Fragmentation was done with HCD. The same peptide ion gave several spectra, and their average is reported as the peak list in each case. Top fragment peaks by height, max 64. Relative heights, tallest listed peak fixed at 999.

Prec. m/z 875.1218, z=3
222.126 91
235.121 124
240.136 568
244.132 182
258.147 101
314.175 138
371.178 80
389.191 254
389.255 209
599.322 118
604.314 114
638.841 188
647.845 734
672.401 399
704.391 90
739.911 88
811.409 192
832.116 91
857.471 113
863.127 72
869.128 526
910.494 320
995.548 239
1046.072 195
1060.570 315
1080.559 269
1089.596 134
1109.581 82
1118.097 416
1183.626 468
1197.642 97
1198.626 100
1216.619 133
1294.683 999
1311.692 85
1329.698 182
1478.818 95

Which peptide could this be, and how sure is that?
- EKMGSTGIGNGIAIPHGKLEEDTLR (99%)

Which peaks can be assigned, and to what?
internal-PH	235.121
b2-H2O	240.136
y4-NH3++	244.132
b2	258.147
b3-H2O	371.178
b3	389.191
y3	389.255
y10++	599.322
y11-H2O++	638.841
y11++	647.845
y12++	704.391
y13++	739.911
y24+++	832.116
prec-H2O+++	869.128
y17++	910.494
y19++	995.548
y20++	1046.072
y9	1060.570
y21++	1089.596
y23++	1183.626
y10	1197.642
b13-H2O	1198.626
b13	1216.619
y11	1294.683
b14-H2O	1311.692
b14	1329.698
y13	1478.818